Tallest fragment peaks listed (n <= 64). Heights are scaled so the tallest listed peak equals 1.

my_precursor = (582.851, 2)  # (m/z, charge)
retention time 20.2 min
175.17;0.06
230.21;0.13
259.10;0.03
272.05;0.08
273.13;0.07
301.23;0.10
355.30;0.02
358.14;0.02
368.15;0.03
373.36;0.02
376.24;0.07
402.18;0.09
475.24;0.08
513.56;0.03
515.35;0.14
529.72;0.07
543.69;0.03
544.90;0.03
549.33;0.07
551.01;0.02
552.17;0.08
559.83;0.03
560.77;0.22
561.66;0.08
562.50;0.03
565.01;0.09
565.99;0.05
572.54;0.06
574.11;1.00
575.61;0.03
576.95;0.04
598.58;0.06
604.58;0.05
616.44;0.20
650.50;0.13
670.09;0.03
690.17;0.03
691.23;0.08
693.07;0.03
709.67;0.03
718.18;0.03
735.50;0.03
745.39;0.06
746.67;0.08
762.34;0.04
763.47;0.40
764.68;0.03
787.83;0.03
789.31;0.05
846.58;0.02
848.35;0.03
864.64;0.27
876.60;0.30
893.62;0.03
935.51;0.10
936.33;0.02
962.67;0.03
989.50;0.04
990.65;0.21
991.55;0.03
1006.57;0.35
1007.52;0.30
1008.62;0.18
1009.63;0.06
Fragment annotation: [(175.17, "y1+ +R"), (549.33, "y4+ +FLN"), (650.50, "y5+ +T"), (763.47, "y6+ +L"), (864.64, "y7+ +T"), (301.23, "b1+ +[+229.1629]-A"), (515.35, "b3+ +TL"), (616.44, "b4+ +T"), (876.60, "b6+ +FL"), (990.65, "b7+ +N"), (846.58, "y7-H2O+"), (735.50, "a5+"), (402.18, "y3+ or b2+"), (574.11, "prec-H2O++"), (991.55, "b7+ isotope")]
Peptide: [+229.1629]-ATLTFLNR (99%)
Modifications: a TMT 6/10/11-plex tag on the N-terminus
Molecular formula: C50[13C]4H90N13[15N]O14
Calculated monoisotopic mass: 1163.6865 Da
Intensity explained: 49%
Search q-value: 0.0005
From protein: Oxysterol-binding protein-related protein 5 (OSBPL5, Q9H0X9)
Residues: 519-526
Organism: Homo sapiens
Observed mass: 1163.687 Da
Stretches of unproven order: F5-L6

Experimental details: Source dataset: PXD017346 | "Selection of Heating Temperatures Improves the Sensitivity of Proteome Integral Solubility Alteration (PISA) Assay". Biological source: Homo sapiens. Recorded for this sample: material: cell line lysate. Protein digestion was performed with trypsin. MS/MS on Orbitrap Fusion, fragmentation by CID. The fragment scans are low resolution (about ±0.5 m/z).